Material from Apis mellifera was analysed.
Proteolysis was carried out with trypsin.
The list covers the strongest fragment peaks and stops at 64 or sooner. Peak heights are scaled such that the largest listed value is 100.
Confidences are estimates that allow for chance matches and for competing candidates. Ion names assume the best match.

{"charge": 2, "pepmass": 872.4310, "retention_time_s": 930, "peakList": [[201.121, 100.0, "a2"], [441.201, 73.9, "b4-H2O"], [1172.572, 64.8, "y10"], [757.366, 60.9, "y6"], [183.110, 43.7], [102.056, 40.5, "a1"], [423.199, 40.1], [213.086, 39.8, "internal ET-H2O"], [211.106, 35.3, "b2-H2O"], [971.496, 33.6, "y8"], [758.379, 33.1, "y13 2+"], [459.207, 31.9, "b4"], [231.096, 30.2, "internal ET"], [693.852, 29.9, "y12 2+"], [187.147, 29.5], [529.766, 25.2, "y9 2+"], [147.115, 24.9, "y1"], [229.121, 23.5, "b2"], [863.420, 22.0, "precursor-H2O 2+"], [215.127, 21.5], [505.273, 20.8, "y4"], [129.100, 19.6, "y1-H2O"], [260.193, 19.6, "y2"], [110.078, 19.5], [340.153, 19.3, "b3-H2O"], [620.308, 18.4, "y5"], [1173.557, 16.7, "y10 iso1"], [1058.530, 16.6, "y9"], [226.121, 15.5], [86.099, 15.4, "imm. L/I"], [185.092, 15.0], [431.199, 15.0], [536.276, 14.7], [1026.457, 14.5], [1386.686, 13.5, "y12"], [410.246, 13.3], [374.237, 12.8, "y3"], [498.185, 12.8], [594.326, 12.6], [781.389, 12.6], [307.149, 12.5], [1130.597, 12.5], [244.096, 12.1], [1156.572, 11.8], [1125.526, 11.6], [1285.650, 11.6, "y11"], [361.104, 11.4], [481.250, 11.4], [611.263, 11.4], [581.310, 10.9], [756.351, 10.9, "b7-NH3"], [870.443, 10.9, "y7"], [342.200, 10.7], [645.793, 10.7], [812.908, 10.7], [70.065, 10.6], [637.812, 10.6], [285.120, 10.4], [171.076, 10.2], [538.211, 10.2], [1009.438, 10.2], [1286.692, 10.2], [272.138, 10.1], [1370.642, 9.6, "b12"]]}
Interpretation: EVETINSTIHDMNLK - 0.99
Molecular formula: C73H122N20O27S
Mass error: -2.0 ppm
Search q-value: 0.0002
Protein match: Tektin (411725, A0A7M7R7A9)
Taxon: Apis mellifera
Residues the ladder does not order: E1-V2